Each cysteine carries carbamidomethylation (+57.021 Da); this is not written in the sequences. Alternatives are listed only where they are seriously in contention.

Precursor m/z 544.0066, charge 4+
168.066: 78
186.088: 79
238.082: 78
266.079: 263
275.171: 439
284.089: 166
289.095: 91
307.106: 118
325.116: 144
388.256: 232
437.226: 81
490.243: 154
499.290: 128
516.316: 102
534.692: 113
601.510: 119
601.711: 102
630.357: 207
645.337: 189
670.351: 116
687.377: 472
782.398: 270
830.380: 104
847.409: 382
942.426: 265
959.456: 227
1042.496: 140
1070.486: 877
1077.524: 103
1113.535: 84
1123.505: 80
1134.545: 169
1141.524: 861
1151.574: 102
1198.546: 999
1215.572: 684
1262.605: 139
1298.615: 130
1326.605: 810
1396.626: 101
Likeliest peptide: M[+15.9949]REIVHCQAGQCGNQIGAK [98%]
Modifications: oxidation on M1 | Formula: C86H145N31O29S3 | Calculated mass: 2171.9987 Da | Precursor error: -0.6 ppm | Matched intensity: 75% | Bond coverage: 12 of 18 | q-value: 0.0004
Peaks accounted for:
168.066: 78 (?)
186.088: 79 (GQ internal)
238.082: 78 (?)
266.079: 263 (?)
275.171: 439 (y3)
284.089: 166 (?)
289.095: 91 (CQ internal)
307.106: 118 (?)
325.116: 144 (?)
388.256: 232 (y4)
437.226: 81 (?)
490.243: 154 (?)
499.290: 128 (y5-NH3)
516.316: 102 (y5)
534.692: 113 (?)
601.510: 119 (?)
601.711: 102 (?)
630.357: 207 (y6)
645.337: 189 (b5)
670.351: 116 (y7-NH3)
687.377: 472 (y7)
782.398: 270 (b6)
830.380: 104 (y8-NH3)
847.409: 382 (y8)
942.426: 265 (b7)
959.456: 227 (?)
1042.496: 140 (a8)
1070.486: 877 (b8)
1077.524: 103 (b9-CH4SO)
1113.535: 84 (a9)
1123.505: 80 (b9-H2O)
1134.545: 169 (b10-CH4SO)
1141.524: 861 (b9)
1151.574: 102 (?)
1198.546: 999 (b10)
1215.572: 684 (?)
1262.605: 139 (b11-CH4SO)
1298.615: 130 (a11)
1326.605: 810 (b11)
1396.626: 101 (?)

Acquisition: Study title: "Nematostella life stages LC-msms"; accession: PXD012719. Source species: Nematostella vectensis. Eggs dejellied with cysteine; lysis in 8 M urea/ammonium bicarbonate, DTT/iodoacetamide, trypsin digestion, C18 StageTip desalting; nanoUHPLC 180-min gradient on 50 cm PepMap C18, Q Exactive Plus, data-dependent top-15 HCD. Proteolysis was carried out with trypsin. Where isotope peaks gave a fragment's charge, it was converted to its singly charged m/z.